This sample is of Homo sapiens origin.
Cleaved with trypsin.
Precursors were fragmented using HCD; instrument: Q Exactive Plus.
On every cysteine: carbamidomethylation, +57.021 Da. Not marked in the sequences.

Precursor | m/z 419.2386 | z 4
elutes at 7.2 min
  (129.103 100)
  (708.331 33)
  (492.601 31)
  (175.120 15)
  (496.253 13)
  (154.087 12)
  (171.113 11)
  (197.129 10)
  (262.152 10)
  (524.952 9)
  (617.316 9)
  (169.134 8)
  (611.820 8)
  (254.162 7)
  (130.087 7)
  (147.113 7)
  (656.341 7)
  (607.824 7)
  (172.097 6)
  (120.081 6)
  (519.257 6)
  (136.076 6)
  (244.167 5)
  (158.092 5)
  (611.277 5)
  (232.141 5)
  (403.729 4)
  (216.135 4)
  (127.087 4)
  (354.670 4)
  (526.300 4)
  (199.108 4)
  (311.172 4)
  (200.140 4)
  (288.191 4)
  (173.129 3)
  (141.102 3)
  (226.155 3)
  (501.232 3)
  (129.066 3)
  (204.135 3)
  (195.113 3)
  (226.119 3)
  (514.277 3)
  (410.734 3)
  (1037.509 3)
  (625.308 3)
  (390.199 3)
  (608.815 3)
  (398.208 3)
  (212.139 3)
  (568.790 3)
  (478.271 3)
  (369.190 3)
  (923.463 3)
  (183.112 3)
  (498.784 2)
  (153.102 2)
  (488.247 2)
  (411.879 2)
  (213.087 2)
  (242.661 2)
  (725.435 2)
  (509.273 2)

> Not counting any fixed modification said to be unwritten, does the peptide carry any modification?
No, none.

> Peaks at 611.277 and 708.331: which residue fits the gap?
The residue mass of proline (P) is 97.053, which matches the gap of 97.054.

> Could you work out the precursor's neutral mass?
A neutral mass of 1672.925 Da follows from (m/z − 1.00728) × 4.

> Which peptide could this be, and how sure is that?
1) IKAKPVNSKPDSAYR, confident, 99%

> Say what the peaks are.
708.331 is y6, 175.120 is y1, 496.253 is y4, 617.316 is y11++, 519.257 is y9++, 136.076 is imm. Y, 158.092 is y1-NH3, 611.277 is y5, 354.670 is y6++, 526.300 is int PVNSK, 311.172 is int PVN, 1037.509 is y9, 398.208 is int PVNS, 568.790 is y10++, 923.463 is y8, 411.879 is y11+++

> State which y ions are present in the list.
y1, y4, y5, y6, y8, y9, y10 and y11.

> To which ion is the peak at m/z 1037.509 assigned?
m/z 1037.509, ion y9, the last 9 residues (NSKPDSAYR), charge 1+.

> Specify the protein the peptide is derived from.
Fatty acid CoA ligase Acsl3 (ACSL3, O95573), residues 55 to 69.